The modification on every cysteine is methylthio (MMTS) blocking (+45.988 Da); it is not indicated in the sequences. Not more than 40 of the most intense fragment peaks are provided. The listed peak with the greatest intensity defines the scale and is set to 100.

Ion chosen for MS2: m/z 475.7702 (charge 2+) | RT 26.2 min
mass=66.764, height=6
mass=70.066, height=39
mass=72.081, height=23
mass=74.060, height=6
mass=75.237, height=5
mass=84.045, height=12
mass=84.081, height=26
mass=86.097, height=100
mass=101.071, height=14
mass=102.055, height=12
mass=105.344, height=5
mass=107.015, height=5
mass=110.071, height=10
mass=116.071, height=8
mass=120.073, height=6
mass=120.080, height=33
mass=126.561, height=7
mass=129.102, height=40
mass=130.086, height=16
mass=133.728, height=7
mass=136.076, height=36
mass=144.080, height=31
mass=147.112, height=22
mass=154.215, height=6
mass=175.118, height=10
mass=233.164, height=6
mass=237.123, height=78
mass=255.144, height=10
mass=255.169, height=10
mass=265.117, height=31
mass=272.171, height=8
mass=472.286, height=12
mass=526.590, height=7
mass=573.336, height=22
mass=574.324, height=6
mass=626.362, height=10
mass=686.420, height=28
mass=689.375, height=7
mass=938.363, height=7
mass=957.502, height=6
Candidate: TYLTTVPR (confidence 99%)
Intensity explained: 55%
Bond coverage: 5 of 7
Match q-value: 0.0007
Protein match: Glutamate synthase 1 [NADH], chloroplastic (LOC103524615, A0A3Q0IMA5)
Residues: 1396-1403
Species: Diaphorina citri
Order not shown by the fragments: T1-Y2, T5-V6
What each peak is:
mass=66.764, height=6 none
mass=70.066, height=39 imm(P)
mass=72.081, height=23 imm(V)
mass=74.060, height=6 a1
mass=75.237, height=5 none
mass=84.045, height=12 none
mass=84.081, height=26 none
mass=86.097, height=100 imm(L/I)
mass=101.071, height=14 none
mass=102.055, height=12 none
mass=105.344, height=5 none
mass=107.015, height=5 none
mass=110.071, height=10 none
mass=116.071, height=8 none
mass=120.073, height=6 none
mass=120.080, height=33 none
mass=126.561, height=7 none
mass=129.102, height=40 none
mass=130.086, height=16 none
mass=133.728, height=7 none
mass=136.076, height=36 imm(Y)
mass=144.080, height=31 none
mass=147.112, height=22 none
mass=154.215, height=6 none
mass=175.118, height=10 y1
mass=233.164, height=6 none
mass=237.123, height=78 a2
mass=255.144, height=10 y2-NH3
mass=255.169, height=10 none
mass=265.117, height=31 b2
mass=272.171, height=8 y2
mass=472.286, height=12 y4
mass=526.590, height=7 none
mass=573.336, height=22 y5
mass=574.324, height=6 none
mass=626.362, height=10 none
mass=686.420, height=28 y6
mass=689.375, height=7 none
mass=938.363, height=7 none
mass=957.502, height=6 none

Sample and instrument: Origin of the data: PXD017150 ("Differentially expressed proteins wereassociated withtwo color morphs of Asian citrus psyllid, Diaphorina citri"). In terms of species, the sample is from Diaphorina citri. The sample was digested using trypsin. The experiment used Q Exactive as its mass spectrometer.